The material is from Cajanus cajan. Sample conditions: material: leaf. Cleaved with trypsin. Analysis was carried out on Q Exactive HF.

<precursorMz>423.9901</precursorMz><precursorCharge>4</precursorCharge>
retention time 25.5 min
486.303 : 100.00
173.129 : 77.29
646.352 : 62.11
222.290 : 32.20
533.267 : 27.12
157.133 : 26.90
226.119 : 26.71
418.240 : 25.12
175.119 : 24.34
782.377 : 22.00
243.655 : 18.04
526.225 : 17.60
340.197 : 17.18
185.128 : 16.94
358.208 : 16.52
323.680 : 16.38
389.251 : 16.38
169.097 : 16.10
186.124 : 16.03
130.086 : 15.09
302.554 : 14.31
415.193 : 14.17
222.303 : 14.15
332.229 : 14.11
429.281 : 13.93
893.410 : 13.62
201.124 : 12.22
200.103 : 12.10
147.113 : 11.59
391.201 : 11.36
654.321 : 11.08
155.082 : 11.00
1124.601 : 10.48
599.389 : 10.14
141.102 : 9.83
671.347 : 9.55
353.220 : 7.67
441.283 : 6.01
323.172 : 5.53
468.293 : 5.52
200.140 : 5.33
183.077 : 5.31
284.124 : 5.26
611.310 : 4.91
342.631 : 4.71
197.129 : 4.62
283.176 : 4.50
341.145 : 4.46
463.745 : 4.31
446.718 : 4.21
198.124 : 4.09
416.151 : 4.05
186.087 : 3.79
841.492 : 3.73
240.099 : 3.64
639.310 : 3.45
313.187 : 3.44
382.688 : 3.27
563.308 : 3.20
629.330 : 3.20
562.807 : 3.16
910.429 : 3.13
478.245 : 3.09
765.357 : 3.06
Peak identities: y1-17 130.09 | y1 147.11 | a2 157.13 | b2 185.13 | y4(2+) 243.66 | KPG internal 283.18 | PGE internal 284.12 | b3 313.19 | y2 332.23 | PGK(cam) internal 340.20 | PGEG internal 341.15 | y3 389.25 | y12(3+) 418.24 | y4-18 468.29 | y4 486.30 | PGEGGQ internal 526.23 | y11(2+) 562.81 | y11(2+)+i 563.31 | y5 599.39 | y8 841.49 | y11 1124.60
Ranked matches: {"IAQGAKPGEGGQLPGK(cam)K": "85%"}
Molecular formula: C73H125N23O23
Monoisotopic mass: 1691.9319 Da
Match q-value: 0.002
Organism: Cajanus cajan
Precursor neutral mass: 1691.931 Da